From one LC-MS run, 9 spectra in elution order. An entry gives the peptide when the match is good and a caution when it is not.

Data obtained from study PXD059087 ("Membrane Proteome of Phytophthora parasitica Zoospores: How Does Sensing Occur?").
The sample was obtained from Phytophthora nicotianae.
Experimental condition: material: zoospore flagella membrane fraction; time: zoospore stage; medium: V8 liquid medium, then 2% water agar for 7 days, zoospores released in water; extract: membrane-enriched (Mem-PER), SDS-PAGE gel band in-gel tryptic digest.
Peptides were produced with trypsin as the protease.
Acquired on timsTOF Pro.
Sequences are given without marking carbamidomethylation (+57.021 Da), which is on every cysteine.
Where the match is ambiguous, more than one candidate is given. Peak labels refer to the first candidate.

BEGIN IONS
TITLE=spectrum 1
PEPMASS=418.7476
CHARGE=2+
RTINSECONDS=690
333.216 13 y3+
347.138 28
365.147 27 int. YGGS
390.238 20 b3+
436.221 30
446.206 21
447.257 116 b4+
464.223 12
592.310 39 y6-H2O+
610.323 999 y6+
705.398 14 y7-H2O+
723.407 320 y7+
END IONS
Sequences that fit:
1. IIYGGSVK: very high

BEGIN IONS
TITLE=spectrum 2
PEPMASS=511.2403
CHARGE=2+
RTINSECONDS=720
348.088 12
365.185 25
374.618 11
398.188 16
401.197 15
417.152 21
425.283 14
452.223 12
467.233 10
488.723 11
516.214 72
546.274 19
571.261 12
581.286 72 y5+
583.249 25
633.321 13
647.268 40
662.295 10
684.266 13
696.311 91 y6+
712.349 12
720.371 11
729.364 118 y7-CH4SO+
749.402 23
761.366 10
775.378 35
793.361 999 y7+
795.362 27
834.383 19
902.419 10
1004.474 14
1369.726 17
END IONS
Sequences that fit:
1. EVPDMGVM(+15.99)K: low
2. EVPDM(+15.99)GVMK: low
These differ only in where the modification sits.

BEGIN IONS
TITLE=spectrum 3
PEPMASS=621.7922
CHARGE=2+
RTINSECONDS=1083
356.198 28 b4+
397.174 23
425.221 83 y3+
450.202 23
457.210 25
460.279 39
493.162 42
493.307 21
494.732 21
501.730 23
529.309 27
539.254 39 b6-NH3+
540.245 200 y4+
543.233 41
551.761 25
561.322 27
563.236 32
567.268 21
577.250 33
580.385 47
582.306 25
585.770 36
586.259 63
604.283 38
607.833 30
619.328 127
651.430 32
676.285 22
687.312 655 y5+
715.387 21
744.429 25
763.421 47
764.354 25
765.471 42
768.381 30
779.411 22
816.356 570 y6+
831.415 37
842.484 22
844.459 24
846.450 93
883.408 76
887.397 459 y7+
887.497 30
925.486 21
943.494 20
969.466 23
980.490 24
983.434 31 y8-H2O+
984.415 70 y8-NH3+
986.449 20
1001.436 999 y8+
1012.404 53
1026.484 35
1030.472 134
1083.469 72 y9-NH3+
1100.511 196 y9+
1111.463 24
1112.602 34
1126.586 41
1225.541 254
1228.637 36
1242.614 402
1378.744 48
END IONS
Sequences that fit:
1. AAVNAEFDSYR: very high

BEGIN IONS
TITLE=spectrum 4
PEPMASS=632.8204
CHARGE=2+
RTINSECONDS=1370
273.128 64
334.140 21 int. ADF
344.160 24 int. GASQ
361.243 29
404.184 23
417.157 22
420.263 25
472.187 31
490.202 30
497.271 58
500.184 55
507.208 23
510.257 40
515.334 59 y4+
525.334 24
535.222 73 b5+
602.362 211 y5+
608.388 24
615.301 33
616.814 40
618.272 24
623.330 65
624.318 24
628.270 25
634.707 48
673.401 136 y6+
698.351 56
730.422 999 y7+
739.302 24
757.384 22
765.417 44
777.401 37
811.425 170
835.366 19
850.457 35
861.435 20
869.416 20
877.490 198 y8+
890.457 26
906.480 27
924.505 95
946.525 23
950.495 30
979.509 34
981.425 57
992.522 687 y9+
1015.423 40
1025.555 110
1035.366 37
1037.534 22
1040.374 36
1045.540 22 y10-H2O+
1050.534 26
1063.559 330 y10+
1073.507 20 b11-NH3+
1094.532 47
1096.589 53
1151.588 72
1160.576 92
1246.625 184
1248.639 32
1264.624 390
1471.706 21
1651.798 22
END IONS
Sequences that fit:
1. NSADFGASQVLR: very high

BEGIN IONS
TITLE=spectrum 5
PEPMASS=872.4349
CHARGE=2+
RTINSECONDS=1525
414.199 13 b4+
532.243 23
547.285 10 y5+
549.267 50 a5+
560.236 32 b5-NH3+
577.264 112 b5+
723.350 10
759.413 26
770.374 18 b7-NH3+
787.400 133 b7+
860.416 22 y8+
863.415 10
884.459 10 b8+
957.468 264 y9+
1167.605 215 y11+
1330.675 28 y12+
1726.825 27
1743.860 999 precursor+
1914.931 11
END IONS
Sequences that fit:
1. LGENYPLPPTDEGVSR: high

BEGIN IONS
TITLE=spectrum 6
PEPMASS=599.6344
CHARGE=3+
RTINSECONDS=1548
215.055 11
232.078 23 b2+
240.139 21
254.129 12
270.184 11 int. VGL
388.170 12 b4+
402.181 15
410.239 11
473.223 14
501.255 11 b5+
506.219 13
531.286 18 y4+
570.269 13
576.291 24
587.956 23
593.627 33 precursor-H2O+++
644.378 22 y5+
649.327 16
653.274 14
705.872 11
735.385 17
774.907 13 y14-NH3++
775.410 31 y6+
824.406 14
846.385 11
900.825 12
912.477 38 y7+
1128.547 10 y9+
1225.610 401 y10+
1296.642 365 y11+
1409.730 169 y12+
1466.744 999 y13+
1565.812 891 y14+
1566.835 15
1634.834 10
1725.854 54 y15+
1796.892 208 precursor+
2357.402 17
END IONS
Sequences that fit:
1. ACVGLAPESHMLLENR: very high

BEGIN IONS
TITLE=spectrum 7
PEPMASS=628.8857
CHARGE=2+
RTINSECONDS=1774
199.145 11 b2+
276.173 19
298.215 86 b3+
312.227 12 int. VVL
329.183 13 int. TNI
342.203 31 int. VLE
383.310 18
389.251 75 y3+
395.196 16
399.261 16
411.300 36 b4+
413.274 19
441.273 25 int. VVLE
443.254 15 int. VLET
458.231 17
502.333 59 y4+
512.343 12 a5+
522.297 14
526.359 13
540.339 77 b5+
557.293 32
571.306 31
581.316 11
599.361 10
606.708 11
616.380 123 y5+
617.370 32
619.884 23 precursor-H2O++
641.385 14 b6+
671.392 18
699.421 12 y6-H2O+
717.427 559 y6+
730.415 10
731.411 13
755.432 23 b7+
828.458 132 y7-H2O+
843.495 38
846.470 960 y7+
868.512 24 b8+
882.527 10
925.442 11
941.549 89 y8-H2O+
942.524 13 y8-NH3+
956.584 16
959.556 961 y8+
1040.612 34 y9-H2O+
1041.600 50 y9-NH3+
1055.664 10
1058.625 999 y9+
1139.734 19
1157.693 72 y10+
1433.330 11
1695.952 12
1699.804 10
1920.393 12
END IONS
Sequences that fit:
1. VVVLETNIITR: very high

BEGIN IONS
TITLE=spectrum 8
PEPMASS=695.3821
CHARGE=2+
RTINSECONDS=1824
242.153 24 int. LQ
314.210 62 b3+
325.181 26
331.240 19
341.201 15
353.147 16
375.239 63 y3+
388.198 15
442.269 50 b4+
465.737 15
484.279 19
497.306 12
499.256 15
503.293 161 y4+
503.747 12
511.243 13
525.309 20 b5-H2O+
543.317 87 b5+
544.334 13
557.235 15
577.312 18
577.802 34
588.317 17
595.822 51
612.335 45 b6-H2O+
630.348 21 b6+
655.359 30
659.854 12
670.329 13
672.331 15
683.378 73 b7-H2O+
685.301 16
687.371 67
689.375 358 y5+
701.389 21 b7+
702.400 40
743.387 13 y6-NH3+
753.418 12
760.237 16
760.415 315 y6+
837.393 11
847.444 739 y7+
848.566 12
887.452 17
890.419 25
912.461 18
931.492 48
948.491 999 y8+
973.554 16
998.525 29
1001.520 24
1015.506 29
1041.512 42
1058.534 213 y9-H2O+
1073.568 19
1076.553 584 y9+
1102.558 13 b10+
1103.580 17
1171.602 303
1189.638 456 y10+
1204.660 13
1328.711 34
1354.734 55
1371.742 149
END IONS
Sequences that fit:
1. SILQTSAWQSLR: very high

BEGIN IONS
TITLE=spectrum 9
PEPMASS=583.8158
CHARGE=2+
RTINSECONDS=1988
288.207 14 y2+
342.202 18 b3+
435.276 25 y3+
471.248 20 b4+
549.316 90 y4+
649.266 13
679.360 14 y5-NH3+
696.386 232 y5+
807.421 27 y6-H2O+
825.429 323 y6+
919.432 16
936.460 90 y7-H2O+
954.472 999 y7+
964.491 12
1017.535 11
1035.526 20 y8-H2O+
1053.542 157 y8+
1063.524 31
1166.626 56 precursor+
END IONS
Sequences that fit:
1. LVEEFNFLR: very high